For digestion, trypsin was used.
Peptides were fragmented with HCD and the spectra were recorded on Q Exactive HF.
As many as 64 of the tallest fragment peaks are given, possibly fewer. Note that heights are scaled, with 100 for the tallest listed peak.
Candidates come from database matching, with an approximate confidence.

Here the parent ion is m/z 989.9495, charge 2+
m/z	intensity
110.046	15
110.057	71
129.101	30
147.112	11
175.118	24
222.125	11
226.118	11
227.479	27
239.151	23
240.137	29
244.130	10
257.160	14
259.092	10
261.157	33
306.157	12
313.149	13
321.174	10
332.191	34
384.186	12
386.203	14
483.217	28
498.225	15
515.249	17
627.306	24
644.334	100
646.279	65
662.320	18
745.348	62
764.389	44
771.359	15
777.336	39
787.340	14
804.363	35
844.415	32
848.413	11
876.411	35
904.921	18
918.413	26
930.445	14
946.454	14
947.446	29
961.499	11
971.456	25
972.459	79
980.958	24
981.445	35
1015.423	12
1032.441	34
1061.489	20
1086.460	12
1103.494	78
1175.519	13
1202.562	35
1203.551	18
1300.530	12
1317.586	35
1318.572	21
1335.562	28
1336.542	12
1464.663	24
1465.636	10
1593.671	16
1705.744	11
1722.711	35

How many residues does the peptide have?
It contains 17 residues.

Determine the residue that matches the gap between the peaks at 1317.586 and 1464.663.
Difference 147.077, in line with phenylalanine (F) (residue mass 147.068).

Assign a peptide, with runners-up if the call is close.
KQEEFDVANNC(+57.02)PSQANK - almost certain

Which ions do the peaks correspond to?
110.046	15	n/a
110.057	71	n/a
129.101	30	y1-H2O
147.112	11	y1
175.118	24	n/a
222.125	11	n/a
226.118	11	n/a
227.479	27	n/a
239.151	23	b2-H2O
240.137	29	b2-NH3
244.130	10	y2-NH3
257.160	14	b2
259.092	10	internal-EE
261.157	33	y2
306.157	12	n/a
313.149	13	internal-PSQ
321.174	10	n/a
332.191	34	y3
384.186	12	internal-PSQA
386.203	14	b3
483.217	28	n/a
498.225	15	b4-NH3
515.249	17	b4
627.306	24	y6-NH3
644.334	100	y6
646.279	65	n/a
662.320	18	b5
745.348	62	n/a
764.389	44	n/a
771.359	15	n/a
777.336	39	b6
787.340	14	y7-NH3
804.363	35	y7
844.415	32	n/a
848.413	11	a7
876.411	35	b7
904.921	18	n/a
918.413	26	y8
930.445	14	n/a
946.454	14	n/a
947.446	29	b8
961.499	11	n/a
971.456	25	n/a
972.459	79	n/a
980.958	24	p-H2O²⁺
981.445	35	p-NH3²⁺
1015.423	12	y9-NH3
1032.441	34	y9
1061.489	20	b9
1086.460	12	y10-NH3
1103.494	78	y10
1175.519	13	b10
1202.562	35	y11
1203.551	18	n/a
1300.530	12	n/a
1317.586	35	y12
1318.572	21	n/a
1335.562	28	b11
1336.542	12	n/a
1464.663	24	y13
1465.636	10	n/a
1593.671	16	y14
1705.744	11	y15-NH3
1722.711	35	y15

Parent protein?
Tripeptidyl-peptidase 2 (TPP2, A5PK39), residues 152 to 168.

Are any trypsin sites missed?
The enzyme failed to cut after K1, giving a count of 1.

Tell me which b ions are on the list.
b2, b3, b4, b5, b6, b7, b8, b9, b10 and b11.

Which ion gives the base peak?
m/z 644.334 = y6; the last 6 residues (PSQANK), charge 1+.